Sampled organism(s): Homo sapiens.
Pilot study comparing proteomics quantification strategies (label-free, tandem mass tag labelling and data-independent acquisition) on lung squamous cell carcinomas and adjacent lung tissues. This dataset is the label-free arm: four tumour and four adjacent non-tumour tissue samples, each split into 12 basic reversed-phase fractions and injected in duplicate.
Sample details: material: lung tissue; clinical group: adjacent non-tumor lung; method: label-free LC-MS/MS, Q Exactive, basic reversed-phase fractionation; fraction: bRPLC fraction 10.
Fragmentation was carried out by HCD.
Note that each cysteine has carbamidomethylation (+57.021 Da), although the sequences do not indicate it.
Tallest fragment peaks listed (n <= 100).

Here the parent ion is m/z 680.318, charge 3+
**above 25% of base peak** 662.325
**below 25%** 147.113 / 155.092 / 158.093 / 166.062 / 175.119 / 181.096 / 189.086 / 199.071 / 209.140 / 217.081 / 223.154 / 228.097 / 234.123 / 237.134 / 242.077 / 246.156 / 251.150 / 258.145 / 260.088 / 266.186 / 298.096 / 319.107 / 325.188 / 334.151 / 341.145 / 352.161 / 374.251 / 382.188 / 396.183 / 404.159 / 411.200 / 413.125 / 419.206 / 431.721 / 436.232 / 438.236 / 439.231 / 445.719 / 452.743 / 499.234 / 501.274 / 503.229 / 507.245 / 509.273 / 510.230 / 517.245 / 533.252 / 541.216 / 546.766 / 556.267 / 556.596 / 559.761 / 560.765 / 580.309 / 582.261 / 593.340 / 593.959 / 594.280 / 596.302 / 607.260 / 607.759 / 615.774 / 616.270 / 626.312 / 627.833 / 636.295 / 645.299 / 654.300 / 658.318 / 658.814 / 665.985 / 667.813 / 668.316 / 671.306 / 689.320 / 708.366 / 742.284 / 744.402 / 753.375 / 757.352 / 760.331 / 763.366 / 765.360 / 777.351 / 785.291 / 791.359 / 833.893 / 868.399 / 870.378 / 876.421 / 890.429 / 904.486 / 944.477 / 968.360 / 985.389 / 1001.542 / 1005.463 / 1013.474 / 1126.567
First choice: [Carbamyl]-SELHCDKLHVDPENFR (confidence 0.99)
Modifications: carbamylation on the N-terminus; Backbone bonds with an ion: 11 of 15; Observed mass: 2037.932 Da; Residues the ladder does not order: S1-E2, C5-D6, P12-E13, N14-F15
Peak annotations:
* 175.119 = y1
* 436.232 = y3
* 662.325 = y5
* 777.351 = y6
* 876.421 = y7
* 1013.474 = y8
* 507.245 = y8^2
* 1126.567 = y9
* 627.833 = y10^2
* 765.360 = y12^2
* 833.893 = y13^2
* 556.267 = y13^3
* 890.429 = y14^2
* 593.959 = y14^3
* 260.088 = b2
* 510.230 = b4
* 785.291 = b6
* 582.261 = b9^2
* 689.320 = b11^2
* 158.093 = y1-17
* 419.206 = y3-17
* 645.299 = y5-17
* 760.331 = y6-17
* 242.077 = b2-18
* 209.140 = internal-HV-28
* 223.154 = internal-LH-28
* 237.134 = internal-HV
* 251.150 = internal-LH
* 298.096 = internal-HC
* 341.145 = internal-PEN
* 352.161 = internal-HVD
* 404.159 = internal-CDK
* 413.125 = internal-HCD
* 517.245 = internal-CDKL
* 541.216 = internal-HCDK
* 556.596 = y13^3 M+1